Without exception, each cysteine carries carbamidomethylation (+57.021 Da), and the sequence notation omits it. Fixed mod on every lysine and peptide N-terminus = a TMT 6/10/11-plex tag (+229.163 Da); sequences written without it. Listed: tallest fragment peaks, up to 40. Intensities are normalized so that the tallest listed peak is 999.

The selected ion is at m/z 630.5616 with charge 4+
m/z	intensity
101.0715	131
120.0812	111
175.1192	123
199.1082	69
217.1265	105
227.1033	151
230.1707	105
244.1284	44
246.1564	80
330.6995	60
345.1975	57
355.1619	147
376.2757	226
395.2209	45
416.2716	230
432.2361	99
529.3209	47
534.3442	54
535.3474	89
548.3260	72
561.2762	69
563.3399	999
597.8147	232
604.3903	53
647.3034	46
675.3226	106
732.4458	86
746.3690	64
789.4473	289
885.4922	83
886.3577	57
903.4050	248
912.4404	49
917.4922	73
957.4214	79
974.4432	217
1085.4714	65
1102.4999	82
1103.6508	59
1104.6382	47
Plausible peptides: {"CQEILSVDCSTNNPAQANLR": "60%"}
Neutral mass: 2518.217 Da
Fragment assignments:
ion	m/z
imm Q	101.0715
y1	175.1192
cleaved tag	230.1707
b3	647.3034
Looks chimeric with: SVFPEQANNNEWAR (3+, m/z 630.98): y2 246.1564, b2 416.2716, y3 432.2361, y4 561.2762, b3 563.3399, y5 675.3226, y7 903.4050, b6 917.4922, y8 974.4432, y9 1102.4999

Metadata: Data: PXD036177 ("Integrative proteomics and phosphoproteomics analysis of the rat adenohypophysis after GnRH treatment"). Sample source (organism): Rattus norvegicus. The sample: material: adenohypophysis; multiplexed conditions: negative control and GnRH (gonadorelin) treated. Digestion: trypsin. Spectra were recorded on Q Exactive HF using HCD fragmentation.